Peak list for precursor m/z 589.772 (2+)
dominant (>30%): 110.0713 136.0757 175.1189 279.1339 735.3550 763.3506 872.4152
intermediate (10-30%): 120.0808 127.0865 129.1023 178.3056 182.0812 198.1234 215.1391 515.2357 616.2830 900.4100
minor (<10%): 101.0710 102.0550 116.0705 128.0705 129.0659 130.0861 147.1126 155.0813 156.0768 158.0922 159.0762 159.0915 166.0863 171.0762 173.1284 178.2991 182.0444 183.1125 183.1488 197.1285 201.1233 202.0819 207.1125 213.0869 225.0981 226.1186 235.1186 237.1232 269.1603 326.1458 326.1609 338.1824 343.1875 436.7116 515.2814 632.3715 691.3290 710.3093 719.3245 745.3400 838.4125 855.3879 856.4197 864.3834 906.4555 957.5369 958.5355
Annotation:
* 110.0713 = immonium H
* 279.1339 = y2
* 872.4152 = a7
* 763.3506 = b6
* 735.3550 = a6
* 136.0757 = immonium Y
* 900.4100 = b7
* 515.2357 = b4
* 120.0808 = immonium F
* 616.2830 = b5
* 182.0812 = y1
* 235.1186 = internal-HP
* 159.0915 = immonium W
* 745.3400 = b6-H2O
* 326.1609 = b2-NH3
* 343.1875 = b2
Leading candidate: WRGDTFHPY
Certainty: confident, 99%
Modified residues: none
Chemical formula: C56H71N15O14
Monoisotopic mass: 1177.5305 Da
Matched intensity: 58%
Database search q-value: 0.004
Protein match: LIM zinc-binding domain-containing protein (O3P69_000245, A0AAW0UV98)
Protein positions: 427-435

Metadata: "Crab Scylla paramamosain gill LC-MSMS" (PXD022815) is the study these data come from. The sample was taken from Scylla paramamosain. Digestion of the proteins employed trypsin. For these measurements the instrument was Orbitrap Fusion Lumos and fragmentation was done by HCD.